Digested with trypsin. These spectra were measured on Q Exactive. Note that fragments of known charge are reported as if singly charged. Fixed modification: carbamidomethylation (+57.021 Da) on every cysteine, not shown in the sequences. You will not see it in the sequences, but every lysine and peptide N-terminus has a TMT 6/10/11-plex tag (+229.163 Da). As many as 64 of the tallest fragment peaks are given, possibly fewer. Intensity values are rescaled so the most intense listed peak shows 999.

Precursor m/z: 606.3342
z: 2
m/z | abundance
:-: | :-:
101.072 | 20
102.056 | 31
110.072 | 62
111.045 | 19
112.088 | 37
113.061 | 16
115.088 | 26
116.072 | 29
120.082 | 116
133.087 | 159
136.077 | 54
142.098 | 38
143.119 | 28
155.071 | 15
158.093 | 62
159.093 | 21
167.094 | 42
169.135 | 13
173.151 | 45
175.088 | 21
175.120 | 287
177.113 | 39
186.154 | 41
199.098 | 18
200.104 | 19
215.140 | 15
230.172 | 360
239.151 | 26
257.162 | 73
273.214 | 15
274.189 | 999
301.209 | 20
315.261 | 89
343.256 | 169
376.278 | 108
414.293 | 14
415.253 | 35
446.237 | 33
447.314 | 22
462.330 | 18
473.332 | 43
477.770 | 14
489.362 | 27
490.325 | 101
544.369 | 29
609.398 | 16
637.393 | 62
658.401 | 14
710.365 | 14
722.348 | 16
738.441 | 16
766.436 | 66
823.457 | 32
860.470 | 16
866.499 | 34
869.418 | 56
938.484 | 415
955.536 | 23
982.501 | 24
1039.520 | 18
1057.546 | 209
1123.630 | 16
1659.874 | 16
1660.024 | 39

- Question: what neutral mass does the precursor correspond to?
  The calculation (m/z − 1.00728) × 2 returns 1210.654 Da.

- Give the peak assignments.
  - 102.06: immonium E
- 112.09: immonium R-17
- 120.08: immonium F
- 158.09: y1-17
- 175.12: y1
- 230.17: intact tag
- 257.16: y2-17
- 274.19: y2
- 315.26: a1
- 343.26: b1
- 446.24: y4
- 462.33: a2
- 490.33: b2
- 609.40: a3
- 637.39: b3
- 722.35: y6
- 738.44: a4
- 766.44: b4
- 823.46: b5
- 869.42: y7
- 938.48: b6

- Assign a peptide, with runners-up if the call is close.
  {"LFFEGDVR": "99%"}

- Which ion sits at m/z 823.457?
  m/z 823.457 corresponds to b5, i.e. the first 5 residues (LFFEG), charge 1+.

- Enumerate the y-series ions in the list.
  y1, y2, y4, y6 and y7.

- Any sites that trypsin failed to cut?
  Zero missed sites.

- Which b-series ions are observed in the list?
  b1, b2, b3, b4, b5 and b6.